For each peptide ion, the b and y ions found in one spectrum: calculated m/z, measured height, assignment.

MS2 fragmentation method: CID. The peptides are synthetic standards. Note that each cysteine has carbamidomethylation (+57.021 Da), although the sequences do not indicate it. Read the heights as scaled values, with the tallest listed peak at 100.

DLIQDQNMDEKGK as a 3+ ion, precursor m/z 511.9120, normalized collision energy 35
147.113	1	y1
166.618	1	y3++
204.134	1	y2
229.118	13	b2
231.140	1	y4++
288.653	1	y5++
332.229	1	y3
342.202	5	b3
354.173	1	y6++
411.195	1	y7++
461.272	1	y4
470.261	2	b4
475.224	2	y8++
532.737	11	y9++
576.299	1	y5
585.288	1	b5
596.767	33	y10++
653.309	100	y11++
665.801	1	b11++
707.339	1	y6
713.346	1	b6
821.382	1	y7
827.389	1	b7
949.441	1	y8
1064.468	1	y9
1073.457	1	b9

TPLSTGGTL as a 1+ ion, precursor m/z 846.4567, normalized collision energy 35
290.171	2	y3
312.192	19	b3
347.193	5	y4
399.224	35	b4
448.240	23	y5
500.271	35	b5
535.272	73	y6
557.293	30	b6
614.314	34	b7
648.356	31	y7
715.362	100	b8
745.409	26	y8

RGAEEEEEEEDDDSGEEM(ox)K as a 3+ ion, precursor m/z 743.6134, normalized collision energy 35
272.130	1	b5++
294.148	10	y2
336.651	2	b6++
401.172	1	b7++
406.161	1	y7++
414.210	4	b4
423.191	22	y3
463.674	2	y8++
465.694	6	b8++
521.188	9	y9++
530.215	18	b9++
543.252	7	b5
552.233	17	y4
585.709	16	y10++
594.736	42	b10++
609.255	46	y5
650.230	13	y11++
652.250	41	b11++
672.295	17	b6
696.287	44	y6
709.763	48	b12++
767.277	55	b13++
779.273	6	y13++
801.337	25	b7
810.793	100	b14++
811.314	100	y7
839.303	16	b15++
843.794	1	y14++
903.825	86	b16++
908.315	9	y15++
926.341	26	y8
930.380	27	b8
968.346	47	b17++
1008.355	1	y17++
1041.368	55	y9
1041.864	55	b18++
1059.422	23	b9
1170.410	11	y10
1188.465	8	b10
1299.453	4	y11
1303.492	2	b11
1418.519	1	b12
1533.546	1	b13

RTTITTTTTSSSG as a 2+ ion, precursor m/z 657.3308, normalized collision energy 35
250.103	7	y3
258.156	1	b2
337.135	8	y4
359.204	3	b3
388.219	1	b7++
438.183	15	y5
438.743	4	b8++
472.288	43	b4
489.267	8	b9++
532.783	10	b10++
539.231	22	y6
573.336	21	b5
576.299	8	b11++
619.815	18	b12++
640.278	100	y7
674.383	19	b6
741.326	14	y8
775.431	33	b7
842.374	33	y9
876.479	33	b8
955.458	3	y10
977.526	46	b9
1056.505	1	y11
1064.558	35	b10
1151.590	18	b11

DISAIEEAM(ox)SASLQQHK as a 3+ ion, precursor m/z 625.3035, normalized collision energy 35
229.118	6	b2
284.172	1	y2
316.150	1	b3
387.187	2	b4
406.225	1	y7++
412.230	1	y3
449.741	1	y8++
500.271	3	b5
523.258	1	y9++
540.289	2	y4
558.777	4	y10++
629.314	1	b6
653.373	1	y5
687.820	21	y12++
740.405	1	y6
744.362	21	y13++
758.357	2	b7
779.880	10	y14++
811.442	1	y7
823.396	100	y15++
829.394	1	b8
864.399	1	b16++
879.938	1	y16++
898.474	1	y8
976.429	1	b9
1045.510	1	y9
1063.461	1	b10
1116.547	1	y10
1221.530	1	b12
1558.753	1	y14

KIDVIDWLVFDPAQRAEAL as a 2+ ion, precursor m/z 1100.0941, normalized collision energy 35
332.182	1	y3
357.213	1	b3
403.219	1	y4
456.282	1	b4
559.285	3	y10++
559.320	3	y5
569.366	4	b5
615.350	1	b10++
665.362	1	y12++
684.393	15	b6
687.378	2	y6
721.390	1	b12++
758.401	3	y13++
758.416	3	y7
855.468	100	y8
870.472	9	b7
872.457	2	y15++
921.991	2	y16++
934.507	9	b16++
970.495	20	y9
979.505	2	y17++
983.556	16	b8
999.028	27	b17++
1034.547	39	b18++
1082.625	37	b9

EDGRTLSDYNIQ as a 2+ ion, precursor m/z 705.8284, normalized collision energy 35
245.077	1	b2
260.160	3	y2
302.098	1	b3
374.203	3	y3
458.199	2	b4
519.230	1	b9++
537.267	4	y4
555.283	1	y9++
559.247	4	b5
576.252	17	b10++
583.794	1	y10++
632.794	100	b11++
652.294	2	y5
672.331	7	b6
739.326	3	y6
759.363	5	b7
852.410	1	y7
874.390	7	b8
953.457	1	y8
1037.453	10	b9
1109.559	1	y9
1151.496	11	b10
1166.580	1	y10
1264.580	30	b11
1281.607	1	y11

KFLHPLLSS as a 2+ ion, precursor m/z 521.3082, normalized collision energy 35
193.082	13	y2
276.171	2	b2
306.166	10	y3
312.187	1	b5++
327.184	1	y6++
368.729	20	b6++
389.255	11	b3
419.250	2	y4
425.271	65	b7++
457.261	1	y8++
468.787	100	b8++
516.303	11	y5
526.314	23	b4
623.366	3	b5
653.362	16	y6
736.450	31	b6
766.446	6	y7
849.535	44	b7
913.514	21	y8
936.567	3	b8